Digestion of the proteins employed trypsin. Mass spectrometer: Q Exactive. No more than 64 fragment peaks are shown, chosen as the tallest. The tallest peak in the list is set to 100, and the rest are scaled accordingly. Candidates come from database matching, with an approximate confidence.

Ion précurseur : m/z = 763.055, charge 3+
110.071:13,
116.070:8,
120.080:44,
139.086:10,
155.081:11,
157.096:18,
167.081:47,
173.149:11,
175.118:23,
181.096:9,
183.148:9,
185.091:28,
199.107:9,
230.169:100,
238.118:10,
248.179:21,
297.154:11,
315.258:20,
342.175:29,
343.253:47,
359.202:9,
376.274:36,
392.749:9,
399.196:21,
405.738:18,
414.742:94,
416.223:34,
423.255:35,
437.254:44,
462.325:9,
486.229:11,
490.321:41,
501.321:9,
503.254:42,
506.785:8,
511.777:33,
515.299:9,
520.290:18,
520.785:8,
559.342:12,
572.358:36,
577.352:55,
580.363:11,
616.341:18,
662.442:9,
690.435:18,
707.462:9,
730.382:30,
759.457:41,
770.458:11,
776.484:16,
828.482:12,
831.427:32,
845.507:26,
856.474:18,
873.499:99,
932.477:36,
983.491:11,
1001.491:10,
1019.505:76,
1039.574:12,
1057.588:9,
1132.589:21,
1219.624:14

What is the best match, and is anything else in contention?
(tmt)-LFSLS(ph)NPSLSTTNLSGPSR (99%)

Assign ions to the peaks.
120.080	imm. F
155.081	internal GP
157.096	internal PS-CO
167.081	internal PS-H2O
175.118	y1
185.091	internal PS
230.169	whole tag
315.258	a1
342.175	y3-NH3
343.253	b1
359.202	y3
399.196	y4-NH3
416.223	y4
462.325	a2
486.229	y5-NH3
490.321	b2
503.254	y5
559.342	b3-H2O
577.352	b3
616.341	y6
662.442	a4
690.435	b4
730.382	y7
759.457	b5-H3PO4
831.427	y8
873.499	b6-H3PO4
932.477	y9
1001.491	y10-H2O
1019.505	y10
1057.588	b8-H3PO4
1132.589	y11
1219.624	y12